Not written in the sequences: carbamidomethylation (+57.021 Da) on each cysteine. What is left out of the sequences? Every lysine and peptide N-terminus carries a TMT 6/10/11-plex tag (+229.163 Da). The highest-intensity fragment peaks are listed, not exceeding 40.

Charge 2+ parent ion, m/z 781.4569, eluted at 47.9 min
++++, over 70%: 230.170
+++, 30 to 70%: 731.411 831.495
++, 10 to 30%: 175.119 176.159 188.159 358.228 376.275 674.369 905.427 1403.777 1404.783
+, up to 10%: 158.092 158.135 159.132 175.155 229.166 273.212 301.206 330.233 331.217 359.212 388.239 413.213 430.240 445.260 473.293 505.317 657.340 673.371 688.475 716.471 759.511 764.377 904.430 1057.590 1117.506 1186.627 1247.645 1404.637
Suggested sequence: EKDPEEK, probability 90%
Chemical formula: C60[13C]12H119N12[15N]3O22
Calculated monoisotopic mass: 1560.8968 Da
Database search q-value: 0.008
Observed mass: 1560.899 Da
Residues the ladder does not order: P4-E5
Peaks accounted for: 376.28 (y1+) | 505.32 (y2+) | 731.41 (y4+) | 359.21 (b1+) | 716.47 (b2+) | 831.50 (b3+) | 1057.59 (b5+) | 1186.63 (b6+) | 331.22 (a1+) | 688.48 (a2+) | 230.17 (tag ion)

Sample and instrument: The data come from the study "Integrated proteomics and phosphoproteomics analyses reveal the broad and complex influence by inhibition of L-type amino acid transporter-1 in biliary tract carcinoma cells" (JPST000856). Sample source (organism): Homo sapiens. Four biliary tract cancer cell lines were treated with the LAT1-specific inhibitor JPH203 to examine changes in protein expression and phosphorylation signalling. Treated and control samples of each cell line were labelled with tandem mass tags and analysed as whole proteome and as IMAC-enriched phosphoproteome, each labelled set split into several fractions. Sample conditions: strain: KKU-213; material: biliary tract cancer cells; extract: whole proteome. Proteolytic enzyme: trypsin. The instrument in this experiment was Q Exactive.